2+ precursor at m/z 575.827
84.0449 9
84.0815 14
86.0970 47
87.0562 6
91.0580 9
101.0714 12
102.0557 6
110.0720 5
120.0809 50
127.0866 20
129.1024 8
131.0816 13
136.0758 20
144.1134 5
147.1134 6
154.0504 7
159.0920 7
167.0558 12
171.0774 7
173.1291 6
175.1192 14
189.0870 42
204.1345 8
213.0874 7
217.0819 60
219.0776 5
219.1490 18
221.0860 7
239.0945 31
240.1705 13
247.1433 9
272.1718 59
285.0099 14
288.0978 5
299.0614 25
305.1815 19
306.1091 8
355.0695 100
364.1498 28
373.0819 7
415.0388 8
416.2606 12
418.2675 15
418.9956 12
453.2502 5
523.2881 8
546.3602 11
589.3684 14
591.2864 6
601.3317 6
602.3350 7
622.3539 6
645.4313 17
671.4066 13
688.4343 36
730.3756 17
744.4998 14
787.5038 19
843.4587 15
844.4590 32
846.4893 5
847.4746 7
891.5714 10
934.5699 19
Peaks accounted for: {"y1 +K": 147.1134, "y2 +G": 204.1345, "y3 +T": 305.1815, "y4 +I": 418.2675, "y5 +K(+43.01)": 589.3684, "y6 +V": 688.4343, "y7 +V": 787.5038, "y8 +F": 934.5699, "b2 +SE": 217.0819, "b3 +F": 364.1498, "y1-H2O": 129.1024, "y6-NH3": 671.4066, "a2": 189.0870, "immonium E-H2O": 84.0449, "immonium K-NH3": 84.0815, "immonium L/I": 86.0970, "immonium E": 102.0557, "immonium F": 120.0809}
Candidate: SEFVVK(+43.01)ITGK
Match confidence: 0.90
Mods: carbamylation on K6 | Formula: C52H87N13O16 | Monoisotopic mass: 1149.6394 Da | Share of listed intensity explained: 39% | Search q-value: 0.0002 | Source protein: Aspartate--tRNA(Asp/Asn) ligase (aspS, Q51422) | Location: 66-75 | Taxon: Pseudomonas aeruginosa | Precursor neutral mass: 1149.639 Da | Stretches of unproven order: S1-E2

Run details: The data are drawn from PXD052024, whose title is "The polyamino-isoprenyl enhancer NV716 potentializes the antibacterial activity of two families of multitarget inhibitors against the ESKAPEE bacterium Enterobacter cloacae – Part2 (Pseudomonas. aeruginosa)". The biological source of the sample is Pseudomonas aeruginosa BWHPSA046. The sample: strain: PAO1; material: total cell lysate; extract: streptavidin enrichment of desthiobiotin-clicked proteins. The proteins had been digested by trypsin. MS/MS acquired on Q Exactive Plus. These are deconvoluted peaks, so an ion of higher charge, the precursor included, can appear at its 1+ m/z.